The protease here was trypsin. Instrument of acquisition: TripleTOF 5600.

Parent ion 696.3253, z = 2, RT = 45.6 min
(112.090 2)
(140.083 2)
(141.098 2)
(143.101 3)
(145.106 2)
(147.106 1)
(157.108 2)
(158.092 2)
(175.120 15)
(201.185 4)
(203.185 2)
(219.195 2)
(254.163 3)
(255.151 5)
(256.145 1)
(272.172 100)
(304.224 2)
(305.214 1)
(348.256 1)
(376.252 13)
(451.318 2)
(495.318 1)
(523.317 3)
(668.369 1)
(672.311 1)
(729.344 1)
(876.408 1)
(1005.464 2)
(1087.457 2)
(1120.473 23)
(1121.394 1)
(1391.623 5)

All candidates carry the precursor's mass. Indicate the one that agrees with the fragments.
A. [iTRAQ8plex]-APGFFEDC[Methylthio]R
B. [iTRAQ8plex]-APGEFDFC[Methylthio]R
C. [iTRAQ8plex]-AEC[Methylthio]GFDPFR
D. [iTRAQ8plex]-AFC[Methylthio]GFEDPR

Candidate D. b and y ions with a match: 2 for A, 2 for B, 2 for C and 9 for D.

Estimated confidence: very strong, 99%
Fragment assignments: 157.11 is y1-H2O, 158.09 is y1-NH3, 175.12 is y1, 254.16 is y2-H2O, 272.17 is y2, 305.21 is intact tag, 348.26 is a1, 376.25 is b1, 495.32 is a2, 523.32 is b2, 672.31 is b3, 729.34 is b4, 876.41 is b5, 1005.46 is b6, 1120.47 is b7